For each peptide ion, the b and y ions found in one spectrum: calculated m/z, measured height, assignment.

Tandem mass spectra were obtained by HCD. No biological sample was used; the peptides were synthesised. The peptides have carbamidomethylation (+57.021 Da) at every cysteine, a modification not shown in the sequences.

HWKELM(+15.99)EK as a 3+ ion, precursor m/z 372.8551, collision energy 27
(147.113,608) "y1+";
(226.624,196) "b3++";
(276.155,216) "y2+";
(291.145,669) "b4++";
(324.146,999) "b2+";
(333.162,41) "y5++";
(347.687,443) "b5++";
(397.210,134) "y6++";
(423.191,505) "y3+";
(452.240,185) "b3+";
(485.726,237) "b7++";
(490.250,453) "y7++";
(536.275,494) "y4+";
(581.283,175) "b4+";
(665.317,587) "y5+";
(793.412,175) "y6+"

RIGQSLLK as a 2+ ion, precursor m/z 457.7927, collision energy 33
(147.113,629) "y1+";
(228.140,40) "b4++";
(260.197,290) "y2+";
(270.192,30) "b2+";
(271.656,60) "b5++";
(327.214,10) "b3+";
(373.281,30) "y3+";
(455.272,190) "b4+";
(460.313,20) "y4+";
(542.305,809) "b5+";
(645.393,30) "y6+";
(655.389,999) "b6+";
(758.477,30) "y7+";
(768.473,480) "b7+"

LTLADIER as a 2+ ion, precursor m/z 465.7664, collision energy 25
(175.119,30) "y1+";
(215.139,440) "b2+";
(304.162,20) "y2+";
(328.223,20) "b3+";
(358.701,140) "y6++";
(399.260,20) "b4+";
(409.224,50) "y7++";
(417.246,70) "y3+";
(514.287,10) "b5+";
(532.273,260) "y4+";
(603.310,549) "y5+";
(716.394,999) "y6+";
(817.441,260) "y7+"

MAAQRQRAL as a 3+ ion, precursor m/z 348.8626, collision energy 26
(203.085,20) "b2+";
(386.233,20) "y6++";
(421.751,270) "y7++";
(457.270,999) "y8++";
(487.299,10) "y4+"

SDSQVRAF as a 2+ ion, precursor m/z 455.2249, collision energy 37
(166.086,150) "y1+";
(203.066,500) "b2+";
(237.123,60) "y2+";
(290.098,60) "b3+";
(393.224,360) "y3+";
(418.157,30) "b4+";
(492.293,799) "y4+";
(620.352,350) "y5+";
(673.326,60) "b6+";
(707.383,999) "y6+";
(822.410,150) "y7+"

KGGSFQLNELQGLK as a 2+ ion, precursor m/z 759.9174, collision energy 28
(147.113,639) "y1+";
(186.124,144) "b2+";
(243.145,72) "b3+";
(260.197,237) "y2+";
(317.218,999) "y3+";
(330.177,124) "b4+";
(416.719,21) "b8++";
(445.277,391) "y4+";
(477.246,226) "b5+";
(481.241,185) "b9++";
(537.783,72) "b10++";
(558.361,381) "y5+";
(595.332,31) "y10++";
(601.812,72) "b11++";
(605.304,247) "b6+";
(630.323,484) "b12++";
(686.865,82) "b13++";
(687.404,185) "y6+";
(695.870,113) "y13++";
(718.388,319) "b7+";
(801.446,494) "y7+";
(832.431,124) "b8+";
(914.531,412) "y8+";
(961.474,299) "b9+";
(1042.589,226) "y9+";
(1074.558,278) "b10+";
(1189.658,154) "y10+";
(1202.616,226) "b11+";
(1259.638,257) "b12+";
(1276.690,82) "y11+";
(1333.711,113) "y12+";
(1372.722,226) "b13+";
(1390.733,463) "y13+"

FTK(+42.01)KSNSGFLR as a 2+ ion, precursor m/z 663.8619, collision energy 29
(175.119,110) "y1+";
(249.123,170) "b2+";
(288.203,10) "y2+";
(419.229,150) "b3+";
(435.271,20) "y3+";
(454.751,70) "y8++";
(492.293,70) "y4+";
(539.804,759) "y9++";
(547.324,40) "b4+";
(579.325,70) "y5+";
(590.328,519) "y10++";
(634.356,50) "b5+";
(693.368,160) "y6+";
(780.400,999) "y7+";
(908.495,669) "y8+";
(1078.600,260) "y9+";
(1152.605,20) "b10+";
(1179.648,30) "y10+"

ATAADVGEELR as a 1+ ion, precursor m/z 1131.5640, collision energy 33
(173.092,30) "b2+";
(175.119,310) "y1+";
(244.129,30) "b3+";
(288.203,350) "y2+";
(315.166,40) "b4+";
(417.246,140) "y3+";
(430.193,130) "b5+";
(529.262,60) "b6+";
(546.288,20) "y4+";
(586.283,70) "b7+";
(603.310,60) "y5+";
(702.378,999) "y6+";
(715.326,30) "b8+";
(817.405,40) "y7+";
(844.368,30) "b9+";
(888.442,20) "y8+";
(959.479,20) "y9+"

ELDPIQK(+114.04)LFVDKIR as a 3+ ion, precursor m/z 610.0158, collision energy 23
(175.119,20) "y1+";
(208.653,20) "y3++";
(243.134,120) "b2+";
(315.700,20) "y5++";
(358.161,70) "b3+";
(389.235,50) "y6++";
(416.298,20) "y3+";
(445.777,30) "y7++";
(531.325,50) "y4+";
(566.846,120) "y8++";
(630.393,80) "y5+";
(630.875,210) "y9++";
(687.417,80) "y10++";
(696.356,10) "b6+";
(735.943,999) "y11++";
(777.462,90) "y6+";
(793.457,899) "y12++";
(849.999,40) "y13++";
(890.546,20) "y7+";
(1051.578,10) "b8+"

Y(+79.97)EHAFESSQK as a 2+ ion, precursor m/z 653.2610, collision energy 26
(147.113,350) "y1+";
(275.171,70) "y2+";
(362.203,230) "y3+";
(449.235,290) "y4+";
(467.225,999) "y8++";
(510.138,350) "b3+";
(578.278,170) "y5+";
(581.176,380) "b4+";
(725.346,340) "y6+";
(728.244,170) "b5+";
(796.384,350) "y7+";
(857.287,320) "b6+";
(933.442,90) "y8+";
(944.319,80) "b7+";
(1159.409,180) "b9+"

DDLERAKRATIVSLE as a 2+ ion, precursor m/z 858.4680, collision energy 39
(148.060,357) "y1+";
(231.061,196) "b2+";
(261.145,250) "y2+";
(344.145,553) "b3+";
(348.177,36) "y3+";
(473.188,54) "b4+";
(492.765,107) "b8++";
(578.807,71) "b10++";
(622.378,303) "y11++";
(629.289,178) "b5+";
(635.349,89) "b11++";
(684.883,89) "b12++";
(700.326,71) "b6+";
(728.399,107) "b13++";
(743.441,999) "y13++";
(784.941,54) "b14++";
(800.954,392) "y14++";
(828.421,107) "b7+";
(888.515,71) "y8+";
(1016.610,71) "y9+";
(1087.647,143) "y10+"

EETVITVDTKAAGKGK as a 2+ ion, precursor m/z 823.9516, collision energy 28
(147.113,50) "y1+";
(204.134,110) "y2+";
(259.092,150) "b2+";
(332.229,20) "y3+";
(360.140,340) "b3+";
(389.251,100) "y4+";
(459.209,370) "b4+";
(460.288,90) "y5+";
(531.325,140) "y6+";
(538.309,70) "y11++";
(572.293,120) "b5+";
(594.851,170) "y12++";
(644.385,160) "y13++";
(659.420,80) "y7+";
(673.340,50) "b6+";
(694.909,320) "y14++";
(722.388,30) "b14++";
(750.899,30) "b15++";
(759.430,50) "y15++";
(760.468,220) "y8+";
(875.495,360) "y9+";
(974.563,340) "y10+";
(1075.611,999) "y11+";
(1187.615,40) "b11+";
(1188.695,649) "y12+";
(1258.652,50) "b12+";
(1287.763,80) "y13+";
(1388.811,50) "y14+"

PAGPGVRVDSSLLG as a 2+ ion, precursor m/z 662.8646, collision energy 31
(169.097,400) "b2+";
(189.123,759) "y2+";
(226.119,260) "b3+";
(302.207,40) "y3+";
(367.719,10) "b8++";
(380.193,20) "b5+";
(425.233,110) "b9++";
(468.749,120) "b10++";
(476.271,20) "y5+";
(479.261,30) "b6+";
(512.265,829) "b11++";
(550.309,20) "y11++";
(568.807,899) "b12++";
(578.820,10) "y12++";
(625.349,220) "b13++";
(635.362,50) "b7+";
(734.431,30) "b8+";
(846.468,40) "y8+";
(849.458,90) "b9+";
(936.490,60) "b10+";
(945.536,20) "y9+";
(1002.558,20) "y10+";
(1023.522,450) "b11+";
(1099.611,130) "y11+";
(1136.606,999) "b12+";
(1156.632,330) "y12+";
(1227.669,140) "y13+"